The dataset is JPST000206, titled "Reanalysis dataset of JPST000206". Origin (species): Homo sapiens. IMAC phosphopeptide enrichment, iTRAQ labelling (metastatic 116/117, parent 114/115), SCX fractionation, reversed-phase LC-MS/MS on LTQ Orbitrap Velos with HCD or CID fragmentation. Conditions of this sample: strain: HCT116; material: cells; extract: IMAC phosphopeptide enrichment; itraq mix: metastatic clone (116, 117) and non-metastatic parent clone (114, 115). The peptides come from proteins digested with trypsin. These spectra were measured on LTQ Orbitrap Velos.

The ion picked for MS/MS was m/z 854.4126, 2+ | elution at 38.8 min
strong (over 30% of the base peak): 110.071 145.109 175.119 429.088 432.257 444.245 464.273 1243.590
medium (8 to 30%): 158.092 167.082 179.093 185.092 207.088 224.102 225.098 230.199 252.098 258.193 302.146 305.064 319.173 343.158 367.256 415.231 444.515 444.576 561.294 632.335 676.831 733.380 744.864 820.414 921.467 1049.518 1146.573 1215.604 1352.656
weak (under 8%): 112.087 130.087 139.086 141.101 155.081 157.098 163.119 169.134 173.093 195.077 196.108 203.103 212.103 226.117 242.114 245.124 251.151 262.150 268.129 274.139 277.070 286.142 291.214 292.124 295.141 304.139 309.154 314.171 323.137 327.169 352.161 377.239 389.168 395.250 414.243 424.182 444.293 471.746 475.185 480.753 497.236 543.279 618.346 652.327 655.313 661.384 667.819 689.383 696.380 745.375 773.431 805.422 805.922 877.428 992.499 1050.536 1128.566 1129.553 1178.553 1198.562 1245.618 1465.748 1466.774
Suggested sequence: (itraq4)-LHS(ph)PGATSTAELGSR
Probability: 99%
Competing matches: none close
Elemental formula: C65[13C]3H115N21[15N]O27P; Error: -0.2 ppm; Explained intensity: 57%; Bond coverage: 14 of 14; Observed mass: 1706.811 Da; Stretches of unproven order: none
Labelled peaks: 175.119: y1, 262.150: y2, 319.173: y3, 432.257: y4, 561.294: y5, 632.335: y6, 733.380: y7, 820.414: y8, 921.467: y9, 992.499: y10, 1049.518: y11, 1146.573: y12, 258.193: b1, 395.250: b2, 158.092: y1-NH3, 245.124: y2-NH3, 302.146: y3-NH3, 414.243: y4-H2O, 415.231: y4-NH3, 1128.566: y12-H2O, 1215.604: y13-H3PO4, 1352.656: y14-H3PO4, 676.831: y14-H3PO4²⁺, 377.239: b2-H2O, 464.273: b3-H3PO4, 618.346: b5-H3PO4, 689.383: b6-H3PO4, 230.199: a1, 367.256: a2, 805.422: p-H3PO4²⁺, 155.081: int(PG), 173.093: int(AT), 226.117: int(PGA), 277.070: int(HS(ph)-CO), 305.064: int(HS(ph)), 314.171: int(AEL), 327.169: int(PGAT), 389.168: int(STAE), 110.071: imm H, 112.087: imm R-NH3, 145.109: whole tag, 805.922: p-H3PO4²⁺ iso1, 1050.536: y11 iso1, 1129.553: y12-H2O iso1